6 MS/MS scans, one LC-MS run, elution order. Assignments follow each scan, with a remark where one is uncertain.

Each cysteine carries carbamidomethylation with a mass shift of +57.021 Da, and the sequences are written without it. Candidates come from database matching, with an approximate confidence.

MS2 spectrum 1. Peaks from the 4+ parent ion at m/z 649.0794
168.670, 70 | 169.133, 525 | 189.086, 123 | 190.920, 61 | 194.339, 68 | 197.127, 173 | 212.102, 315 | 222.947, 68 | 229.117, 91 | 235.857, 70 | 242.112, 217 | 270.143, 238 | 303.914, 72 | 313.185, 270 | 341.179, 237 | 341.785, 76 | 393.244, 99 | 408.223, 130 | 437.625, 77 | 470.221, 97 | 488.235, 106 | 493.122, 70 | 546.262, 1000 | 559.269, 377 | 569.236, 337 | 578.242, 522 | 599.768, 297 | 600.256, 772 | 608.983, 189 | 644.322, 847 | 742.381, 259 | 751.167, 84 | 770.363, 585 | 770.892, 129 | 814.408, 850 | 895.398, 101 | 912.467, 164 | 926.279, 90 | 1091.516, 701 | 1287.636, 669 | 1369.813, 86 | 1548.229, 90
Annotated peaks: int PV-CO = 169.133, b2 = 189.086, int PV = 197.127, int PN = 212.102, int VE = 229.117, int SGP = 242.112, b3-H2O = 270.143, int PVSG = 341.179, int PVPV = 393.244, int PNPV = 408.223, b5-H2O = 470.221, b5 = 488.235, y9^2+ = 546.262, b6 = 559.269, y11^2+ = 644.322, y13^2+ = 742.381, b8 = 770.363, y14^2+ = 770.892, y15^2+ = 814.408, y7 = 895.398, y17^2+ = 912.467, y9 = 1091.516, y11 = 1287.636
Peptide: STVEAAPNPVSGPVPVPVEEHHSTR
P(correct): 0.90
Molecular formula: C112H177N33O38 | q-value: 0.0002 | Source protein: Histone-like protein Hns (MSMEG_6438, A0R663)

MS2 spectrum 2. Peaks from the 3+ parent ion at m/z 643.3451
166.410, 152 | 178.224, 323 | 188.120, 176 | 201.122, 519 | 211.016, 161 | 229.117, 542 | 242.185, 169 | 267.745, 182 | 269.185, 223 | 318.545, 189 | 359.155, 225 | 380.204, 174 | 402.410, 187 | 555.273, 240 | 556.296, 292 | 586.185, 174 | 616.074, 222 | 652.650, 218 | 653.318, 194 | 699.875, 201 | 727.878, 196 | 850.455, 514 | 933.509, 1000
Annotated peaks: a2 = 201.122, b2 = 229.117, y13^2+ = 699.875, y16^2+ = 850.455, y8 = 933.509
Peptide: VELTSAASHVPFTAQITR
P(correct): 0.60

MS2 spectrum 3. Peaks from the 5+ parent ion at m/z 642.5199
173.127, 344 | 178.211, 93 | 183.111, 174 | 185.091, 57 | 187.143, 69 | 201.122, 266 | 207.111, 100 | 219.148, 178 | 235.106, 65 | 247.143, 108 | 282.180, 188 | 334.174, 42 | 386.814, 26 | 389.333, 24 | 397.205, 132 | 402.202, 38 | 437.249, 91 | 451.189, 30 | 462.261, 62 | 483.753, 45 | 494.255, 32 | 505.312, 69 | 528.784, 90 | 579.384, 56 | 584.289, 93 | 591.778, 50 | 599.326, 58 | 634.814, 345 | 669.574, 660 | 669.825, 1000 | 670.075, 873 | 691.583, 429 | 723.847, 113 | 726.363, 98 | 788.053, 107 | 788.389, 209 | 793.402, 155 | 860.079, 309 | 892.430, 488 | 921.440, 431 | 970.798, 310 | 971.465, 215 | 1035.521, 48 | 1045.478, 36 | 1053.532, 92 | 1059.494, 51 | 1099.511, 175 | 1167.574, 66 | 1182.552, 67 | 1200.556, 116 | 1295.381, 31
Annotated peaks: a2 = 173.127, b2-H2O = 183.111, b2 = 201.122, b3-H2O = 282.180, int VFS = 334.174, y7^2+ = 397.205, y4 = 462.261, y5 = 599.326, y13^2+ = 723.847, y20^3+ = 788.053, y20^3+ isotope = 788.389, y7 = 793.402, y22^3+ = 860.079, y23^3+ = 892.430, y24^3+ = 921.440
Peptide: VTVFSPSEWELSFPRRPGMPDHGHTVSR
P(correct): 0.90
Molecular formula: C143H214N42O41S | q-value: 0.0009 | Source protein: Geranylgeranyl reductase (MSMEI_0998, I7G7T9)

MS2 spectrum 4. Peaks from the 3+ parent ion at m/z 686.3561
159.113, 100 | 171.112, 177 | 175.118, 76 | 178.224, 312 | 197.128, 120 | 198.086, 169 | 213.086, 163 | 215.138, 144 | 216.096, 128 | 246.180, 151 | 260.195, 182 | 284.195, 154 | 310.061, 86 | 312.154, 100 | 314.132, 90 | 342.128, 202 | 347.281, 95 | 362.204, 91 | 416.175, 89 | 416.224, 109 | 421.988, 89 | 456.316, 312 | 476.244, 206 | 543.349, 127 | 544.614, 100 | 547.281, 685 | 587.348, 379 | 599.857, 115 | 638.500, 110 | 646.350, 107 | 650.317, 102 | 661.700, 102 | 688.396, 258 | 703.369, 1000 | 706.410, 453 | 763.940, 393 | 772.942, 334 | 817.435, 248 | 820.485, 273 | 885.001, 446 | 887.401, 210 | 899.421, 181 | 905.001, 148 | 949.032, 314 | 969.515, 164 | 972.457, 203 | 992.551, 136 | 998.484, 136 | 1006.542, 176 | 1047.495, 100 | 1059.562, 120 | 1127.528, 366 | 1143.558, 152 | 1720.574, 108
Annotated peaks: a2 = 159.113, y1 = 175.118, y5 = 587.348, y6 = 688.396, y7 = 817.435, b8 = 899.421, b9 = 998.484, y9 = 1059.562, b10 = 1127.528
Peptide: SVLAEHDFVEIETPTLTR
P(correct): 0.90
Molecular formula: C91H145N23O31 | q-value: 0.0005 | Source protein: Aspartate--tRNA(Asp/Asn) ligase (aspS, A0QWN3)

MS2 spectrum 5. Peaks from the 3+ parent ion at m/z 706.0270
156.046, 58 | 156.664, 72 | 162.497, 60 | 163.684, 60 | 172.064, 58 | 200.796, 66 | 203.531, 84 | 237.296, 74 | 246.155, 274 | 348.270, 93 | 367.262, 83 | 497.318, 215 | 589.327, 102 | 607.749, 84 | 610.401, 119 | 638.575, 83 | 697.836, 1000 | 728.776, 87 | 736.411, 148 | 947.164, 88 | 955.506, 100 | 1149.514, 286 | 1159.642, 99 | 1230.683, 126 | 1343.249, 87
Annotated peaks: y4 = 497.318, y5 = 610.401, y14^2+ = 736.411, y10 = 1159.642, y11 = 1230.683
Peptide: ADNDGTAGLAASFDVTIPKPR
P(correct): 0.90
Molecular formula: C91H146N26O32 | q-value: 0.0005 | Source protein: ABC transporter ATP-binding protein (MSMEI_0536, I7FWK9)

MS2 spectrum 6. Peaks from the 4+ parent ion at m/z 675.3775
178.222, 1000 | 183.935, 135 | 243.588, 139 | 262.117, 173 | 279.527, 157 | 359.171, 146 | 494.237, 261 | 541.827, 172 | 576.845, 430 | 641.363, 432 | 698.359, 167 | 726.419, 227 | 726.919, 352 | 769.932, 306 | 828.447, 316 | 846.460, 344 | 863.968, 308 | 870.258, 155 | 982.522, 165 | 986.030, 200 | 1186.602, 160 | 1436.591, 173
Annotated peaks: b3 = 262.117, y11^2+ = 576.845, y12^2+ = 641.363, y14^2+ = 726.419, y14^2+ isotope = 726.919, y15^2+ = 769.932, y17^2+ = 863.968
Peptide: GGFAGLLLGSVSTSVAEAAERPVVVVRG
P(correct): 0.60

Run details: Species: Mycolicibacterium smegmatis. The enzyme used for digestion was trypsin. Spectra from Orbitrap Fusion Lumos, fragmentation method HCD.